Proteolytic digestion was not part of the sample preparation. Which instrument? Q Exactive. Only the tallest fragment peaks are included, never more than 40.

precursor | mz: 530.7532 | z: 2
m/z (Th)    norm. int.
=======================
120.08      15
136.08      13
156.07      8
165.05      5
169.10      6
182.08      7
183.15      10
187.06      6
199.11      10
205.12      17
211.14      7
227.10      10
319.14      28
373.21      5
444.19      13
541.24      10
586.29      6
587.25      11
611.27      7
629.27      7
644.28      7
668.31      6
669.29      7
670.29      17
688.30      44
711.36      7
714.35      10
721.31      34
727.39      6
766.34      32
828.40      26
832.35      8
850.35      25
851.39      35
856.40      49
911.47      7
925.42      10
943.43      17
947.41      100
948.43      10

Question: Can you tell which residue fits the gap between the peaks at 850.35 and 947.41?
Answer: Peak-to-peak difference 97.06; matches proline (P), residue mass 97.05.

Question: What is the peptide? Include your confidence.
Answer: LPESDSIHY, almost certain

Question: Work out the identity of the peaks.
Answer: y1 182.08 | y2 319.14 | y6 721.31 | y7 850.35 | y8 947.41 | b2 211.14 | b6 629.27 | y7-H2O 832.35 | b6-H2O 611.27 | a2 183.15 | Imm-Y 136.08

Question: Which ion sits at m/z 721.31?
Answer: m/z 721.31: y6, the last 6 residues (SDSIHY), charge 1+.

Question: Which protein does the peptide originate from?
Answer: ER membrane protein complex subunit 1 (EMC1, Q8N766), residues 167 to 175.